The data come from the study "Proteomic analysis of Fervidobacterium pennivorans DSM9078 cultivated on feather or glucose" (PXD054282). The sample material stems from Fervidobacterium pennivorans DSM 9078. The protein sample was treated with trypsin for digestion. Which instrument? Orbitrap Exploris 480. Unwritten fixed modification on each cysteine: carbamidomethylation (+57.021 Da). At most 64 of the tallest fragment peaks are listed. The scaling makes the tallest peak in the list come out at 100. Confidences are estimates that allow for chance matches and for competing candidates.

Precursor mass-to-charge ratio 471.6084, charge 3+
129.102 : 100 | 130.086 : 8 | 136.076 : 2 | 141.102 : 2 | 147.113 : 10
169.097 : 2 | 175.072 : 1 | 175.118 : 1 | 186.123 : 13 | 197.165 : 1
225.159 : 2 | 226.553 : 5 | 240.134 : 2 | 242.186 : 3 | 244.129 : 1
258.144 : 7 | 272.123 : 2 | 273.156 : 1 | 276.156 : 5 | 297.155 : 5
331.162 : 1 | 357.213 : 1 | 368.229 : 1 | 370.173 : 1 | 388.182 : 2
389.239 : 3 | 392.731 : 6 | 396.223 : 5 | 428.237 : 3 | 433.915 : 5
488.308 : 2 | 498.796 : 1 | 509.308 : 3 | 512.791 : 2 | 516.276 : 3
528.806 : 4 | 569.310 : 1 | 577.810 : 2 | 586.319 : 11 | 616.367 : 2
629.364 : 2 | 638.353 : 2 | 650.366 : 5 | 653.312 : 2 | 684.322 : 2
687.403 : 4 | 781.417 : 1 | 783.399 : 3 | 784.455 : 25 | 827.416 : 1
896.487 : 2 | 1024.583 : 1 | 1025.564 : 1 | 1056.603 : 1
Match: LKDSGKPAQVIEK [confident]
Mods: none | Chemical formula: C62H109N17O20 | Precursor error: -0.1 ppm | Matched intensity: 80% | Backbone bonds with an ion: 10 of 12 | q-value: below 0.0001 | Protein match: Elongation factor Ts (tsf, H9UB54) | Residues: 130-142 | Organism: Fervidobacterium pennivorans | Peptide ends: one end was not made by the enzyme | Residues the ladder does not order: S4-K6
Ion assignments: y(1)-H2O = 129.102, y(1)-NH3 = 130.086, y(1) = 147.113, b(2)-NH3 = 225.159, b(2) = 242.186, y(2)-H2O = 258.144, internal-SGK = 273.156, y(2) = 276.156, internal-PAQ = 297.155, internal-KDS = 331.162, b(3) = 357.213, internal-KDSG = 388.182, y(3) = 389.239, y(7)++ = 392.731, internal-PAQV = 396.223, y(12)+++ = 433.915, y(4) = 488.308, internal-PAQVI = 509.308, b(10)++ = 512.791, y(10)++ = 528.806, y(11)-NH3++ = 577.810, y(11)++ = 586.319, y(5) = 616.367, b(6) = 629.364, internal-PAQVIE = 638.353, y(12)++ = 650.366, y(6) = 687.403, y(7) = 784.455, b(10) = 1024.583, y(10) = 1056.603